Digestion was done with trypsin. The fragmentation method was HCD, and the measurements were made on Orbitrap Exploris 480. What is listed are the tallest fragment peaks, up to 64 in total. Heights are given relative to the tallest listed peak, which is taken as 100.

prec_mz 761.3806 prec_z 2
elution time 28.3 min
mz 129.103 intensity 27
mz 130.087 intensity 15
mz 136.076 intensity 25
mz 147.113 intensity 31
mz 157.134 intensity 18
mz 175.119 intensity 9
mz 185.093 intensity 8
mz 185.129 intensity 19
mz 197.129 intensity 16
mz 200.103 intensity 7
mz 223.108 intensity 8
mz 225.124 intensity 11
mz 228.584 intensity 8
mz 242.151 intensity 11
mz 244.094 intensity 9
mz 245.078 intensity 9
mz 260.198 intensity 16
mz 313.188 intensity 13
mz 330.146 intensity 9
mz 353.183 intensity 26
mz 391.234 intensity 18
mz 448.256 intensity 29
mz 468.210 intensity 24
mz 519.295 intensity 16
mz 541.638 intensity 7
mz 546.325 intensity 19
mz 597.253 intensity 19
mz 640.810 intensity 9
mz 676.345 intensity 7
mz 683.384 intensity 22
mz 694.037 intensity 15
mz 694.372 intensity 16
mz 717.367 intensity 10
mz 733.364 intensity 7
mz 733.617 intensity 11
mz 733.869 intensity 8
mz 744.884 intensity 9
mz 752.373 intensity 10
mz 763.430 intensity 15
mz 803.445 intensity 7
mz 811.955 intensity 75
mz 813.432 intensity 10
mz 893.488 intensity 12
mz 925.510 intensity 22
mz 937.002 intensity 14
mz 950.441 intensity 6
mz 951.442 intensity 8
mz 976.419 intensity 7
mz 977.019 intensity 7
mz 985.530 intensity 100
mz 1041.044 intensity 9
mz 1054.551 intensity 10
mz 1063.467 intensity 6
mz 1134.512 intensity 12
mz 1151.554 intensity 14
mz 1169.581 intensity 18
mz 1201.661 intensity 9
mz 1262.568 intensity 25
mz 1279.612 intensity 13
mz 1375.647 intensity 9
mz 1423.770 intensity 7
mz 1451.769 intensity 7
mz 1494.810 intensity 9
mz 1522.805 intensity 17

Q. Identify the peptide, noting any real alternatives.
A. {"(pyro)-QLQDEIEHSAQLK": "very high, 99%"}

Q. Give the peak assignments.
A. 129.103 y1-H2O | 130.087 y1-NH3 | 147.113 y1 | 197.129 a2 | 225.124 b2 | 260.198 y2 | 353.183 b3 | 468.210 b4 | 546.325 y5 | 597.253 b5 | 640.810 y11-NH3 2+ | 683.384 y6 | 752.373 prec-H2O 2+ | 925.510 y8 | 1054.551 y9 | 1063.467 b9 | 1134.512 b10 | 1169.581 y10 | 1262.568 b11 | 1375.647 b12
Likely interfering peptide: IAQPSYPPARPASTLNVAGPFK (3+, m/z 761.41): 185.129 b2 | 313.188 b3 | 391.234 y3 | 448.256 y4 | 519.295 y5 | 1201.661 y12